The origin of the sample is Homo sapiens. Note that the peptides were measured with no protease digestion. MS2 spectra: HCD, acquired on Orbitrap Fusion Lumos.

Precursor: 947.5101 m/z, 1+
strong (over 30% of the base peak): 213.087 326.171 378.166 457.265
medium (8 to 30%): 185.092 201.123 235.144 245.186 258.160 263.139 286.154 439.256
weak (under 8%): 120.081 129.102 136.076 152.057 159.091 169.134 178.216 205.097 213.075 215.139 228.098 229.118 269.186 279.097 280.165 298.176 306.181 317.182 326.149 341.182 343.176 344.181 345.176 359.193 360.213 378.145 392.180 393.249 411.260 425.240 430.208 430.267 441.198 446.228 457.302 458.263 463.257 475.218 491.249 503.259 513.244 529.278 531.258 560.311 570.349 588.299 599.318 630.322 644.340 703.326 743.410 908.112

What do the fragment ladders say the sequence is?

The precursor's neutral mass is 946.503 Da, given m/z 947.5101 and charge 1+.

With water plus a proton (19.018) as the starting point, the y ladder from the C-terminus reads:
y2 245.186: +226.168 = maybe L/I + L/I
y3 360.213: +115.027 = D
y4 457.265: +97.052 = P
y5 570.349: +113.084 = L/I
The last y ion falls 377.16 short of MH+, which corresponds to a stretch of undetermined residues

b series (read from the N-terminus; start 1.007, a proton):
b2 263.139: +262.132 = a mass that would fit V + Y
b3 378.166: +115.027 = D
b4 491.249: +113.083 = L/I
b5 588.299: +97.050 = P
b6 703.326: +115.027 = D
What is left from the last b ion to MH+ less water: 226.17 = maybe L/I + L/I

What the steps support is [262.132]DLPD[226.168]; they leave the rest open. I and L are not distinguished.

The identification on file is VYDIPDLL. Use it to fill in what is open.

The gap of 262.132 is VY, calculated 262.132.
The gap of 226.168 is LL, calculated 226.168.
The peptide's calculated mass is 946.501 Da.

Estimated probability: 98%
Peak annotations: immonium Y 136.08 | int(PD-CO) 185.09 | int(DI-CO) 201.12 | int(PD) 213.09 | int(DI) 229.12 | a2 235.14 | y2 245.19 | b2 263.14 | int(YD) 279.10 | int(DIP) 326.17 | y3 360.21 | b3 378.17 | int(YDI) 392.18 | y4-H2O 439.26 | int(DIPD) 441.20 | y4 457.27 | a4 463.26 | b4 491.25 | a5 560.31 | y5 570.35 | b5 588.30 | b6 703.33